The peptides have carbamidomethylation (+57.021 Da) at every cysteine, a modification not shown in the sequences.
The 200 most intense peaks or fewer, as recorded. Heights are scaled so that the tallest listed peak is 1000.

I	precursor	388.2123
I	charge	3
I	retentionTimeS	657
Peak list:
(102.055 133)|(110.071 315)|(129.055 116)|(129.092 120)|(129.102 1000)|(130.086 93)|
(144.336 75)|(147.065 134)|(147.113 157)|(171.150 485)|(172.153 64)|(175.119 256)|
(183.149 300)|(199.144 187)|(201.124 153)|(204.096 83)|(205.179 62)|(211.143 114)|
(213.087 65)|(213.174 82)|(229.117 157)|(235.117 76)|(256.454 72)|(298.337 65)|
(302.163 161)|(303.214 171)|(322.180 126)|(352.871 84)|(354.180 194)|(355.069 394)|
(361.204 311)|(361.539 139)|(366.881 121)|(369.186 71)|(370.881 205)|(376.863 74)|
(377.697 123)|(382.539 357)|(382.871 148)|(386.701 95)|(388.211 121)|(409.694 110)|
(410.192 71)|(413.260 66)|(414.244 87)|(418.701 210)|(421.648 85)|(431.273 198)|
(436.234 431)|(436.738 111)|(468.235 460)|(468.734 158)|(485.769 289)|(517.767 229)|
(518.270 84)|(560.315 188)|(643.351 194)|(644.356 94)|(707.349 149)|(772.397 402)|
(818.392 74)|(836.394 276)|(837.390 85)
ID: KVVEM(+15.99)EQKR, 99%
PTMs: oxidation on M5
Molecular formula: C48H87N15O16S
Calculated mass: 1161.6176 Da
Mass error: -2.2 ppm
Explained intensity: 51%
Measured neutral mass: 1161.615 Da
Peak assignments: {"175.119": "y1", "303.214": "y2", "431.273": "y3", "560.315": "y4", "707.349": "y5", "354.180": "y5(2+)", "836.394": "y6", "418.701": "y6(2+)", "468.235": "y7(2+)", "517.767": "y8(2+)", "302.163": "b5(2+)", "413.260": "y3-H2O", "414.244": "y3-NH3", "643.351": "y5-CH4SO", "322.180": "y5-CH4SO(2+)", "772.397": "y6-CH4SO", "386.701": "y6-CH4SO(2+)", "409.694": "y6-H2O(2+)", "436.234": "y7-CH4SO(2+)", "485.769": "y8-CH4SO(2+)", "211.143": "b2-NH3", "366.881": "parent-CH4SO(3+)", "382.539": "parent-NH3(3+)", "388.211": "parent(3+)", "102.055": "imm E", "382.871": "parent-NH3(3+) isotope", "410.192": "y6-H2O(2+) isotope", "436.738": "y7-CH4SO(2+) isotope", "468.734": "y7(2+) isotope", "518.270": "y8(2+) isotope", "644.356": "y5-CH4SO isotope"}

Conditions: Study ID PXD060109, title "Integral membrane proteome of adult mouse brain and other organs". Species of origin: Mus musculus. Experimental condition: genotype: wild type; material: skeletal muscle; extract: integral membrane fraction (carbonate-extracted); time: adult. Enzymatic digestion was performed using trypsin.